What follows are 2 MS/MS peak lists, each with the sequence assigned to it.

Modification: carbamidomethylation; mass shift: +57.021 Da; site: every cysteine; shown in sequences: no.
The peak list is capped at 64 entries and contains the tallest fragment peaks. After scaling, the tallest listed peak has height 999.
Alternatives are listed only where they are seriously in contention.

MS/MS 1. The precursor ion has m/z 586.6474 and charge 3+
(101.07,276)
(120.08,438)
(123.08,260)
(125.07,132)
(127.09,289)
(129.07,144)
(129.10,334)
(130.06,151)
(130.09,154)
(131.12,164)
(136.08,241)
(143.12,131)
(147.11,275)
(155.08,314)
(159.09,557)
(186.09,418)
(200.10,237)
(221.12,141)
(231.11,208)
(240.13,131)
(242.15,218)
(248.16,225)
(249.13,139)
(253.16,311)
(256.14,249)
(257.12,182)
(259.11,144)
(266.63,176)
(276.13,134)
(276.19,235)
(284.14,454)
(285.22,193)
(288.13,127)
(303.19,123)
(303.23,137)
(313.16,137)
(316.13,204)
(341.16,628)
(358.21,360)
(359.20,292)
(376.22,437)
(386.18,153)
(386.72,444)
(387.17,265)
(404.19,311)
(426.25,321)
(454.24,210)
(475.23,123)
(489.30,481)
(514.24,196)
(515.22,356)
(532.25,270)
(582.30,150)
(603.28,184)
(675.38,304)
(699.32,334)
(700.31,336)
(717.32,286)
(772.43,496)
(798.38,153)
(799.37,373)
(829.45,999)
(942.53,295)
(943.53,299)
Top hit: QFGAQANVIGPWIQTK [high, 99%]
Calculated monoisotopic mass: 1756.9261 Da
Peaks accounted for: a1 = 101.07 | Imm-F = 120.08 | int GP-CO = 127.09 | int GA = 129.07 | y1-H2O = 129.10 | y1-NH3 = 130.09 | y1 = 147.11 | int GP = 155.08 | Imm-W = 159.09 | int AN = 186.09 | int AQ = 200.10 | int IQ = 242.15 | y2 = 248.16 | int PW-CO = 256.14 | int GAQ = 257.12 | b2-NH3 = 259.11 | b2 = 276.13 | int PW = 284.14 | b3-NH3 = 316.13 | int GPW = 341.16 | y3-H2O = 358.21 | y3 = 376.22 | b4-H2O = 386.18 | y6++ = 386.72 | b4-NH3 = 387.17 | b4 = 404.19 | int IGPW = 454.24 | y4 = 489.30 | b5-H2O = 514.24 | b5-NH3 = 515.22 | b5 = 532.25 | b6 = 603.28 | y5 = 675.38 | b7-H2O = 699.32 | b7-NH3 = 700.31 | b7 = 717.32 | y6 = 772.43 | b8-H2O = 798.38 | b8-NH3 = 799.37 | y7 = 829.45 | y8 = 942.53 | y8 iso1 = 943.53

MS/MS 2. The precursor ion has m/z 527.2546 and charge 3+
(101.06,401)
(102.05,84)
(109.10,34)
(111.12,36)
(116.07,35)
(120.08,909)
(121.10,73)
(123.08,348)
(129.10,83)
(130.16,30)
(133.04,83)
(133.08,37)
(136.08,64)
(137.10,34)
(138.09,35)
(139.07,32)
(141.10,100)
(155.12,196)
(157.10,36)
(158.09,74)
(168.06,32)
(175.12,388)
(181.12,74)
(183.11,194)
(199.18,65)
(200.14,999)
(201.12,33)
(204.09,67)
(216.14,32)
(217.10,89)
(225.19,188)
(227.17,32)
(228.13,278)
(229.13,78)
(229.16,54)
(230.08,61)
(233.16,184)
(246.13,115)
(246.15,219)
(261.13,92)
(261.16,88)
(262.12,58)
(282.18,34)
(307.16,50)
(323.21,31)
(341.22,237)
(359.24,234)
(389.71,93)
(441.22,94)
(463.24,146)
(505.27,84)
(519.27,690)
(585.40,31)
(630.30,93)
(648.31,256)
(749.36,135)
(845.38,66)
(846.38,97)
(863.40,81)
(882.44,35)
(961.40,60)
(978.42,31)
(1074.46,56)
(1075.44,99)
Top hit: NLLFNDNTECLAR [high, 99%]
Calculated monoisotopic mass: 1578.7460 Da
Peaks accounted for: Imm-E = 102.05 | Imm-F = 120.08 | Imm-C(cam) = 133.04 | y1-NH3 = 158.09 | y1 = 175.12 | int LL-CO = 199.18 | a2 = 200.14 | int LL = 227.17 | b2 = 228.13 | y2-NH3 = 229.13 | int ND = 230.08 | int LF-CO = 233.16 | y2 = 246.15 | int LF = 261.16 | int FN = 262.12 | b3-H2O = 323.21 | b3 = 341.22 | y3 = 359.24 | y4 = 519.27 | y5-H2O = 630.30 | y5 = 648.31 | y6 = 749.36 | y7-H2O = 845.38 | y7-NH3 = 846.38 | y7 = 863.40 | y8-NH3 = 961.40 | y8 = 978.42 | y9-H2O = 1074.46 | y9-NH3 = 1075.44

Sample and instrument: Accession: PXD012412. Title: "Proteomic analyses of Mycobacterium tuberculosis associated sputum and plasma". Organisms in this study: Mycobacterium tuberculosis and Homo sapiens. The sample: extract: FASP tryptic digest. Proteolysis: trypsin. For these measurements the instrument was Q Exactive and fragmentation was done by HCD.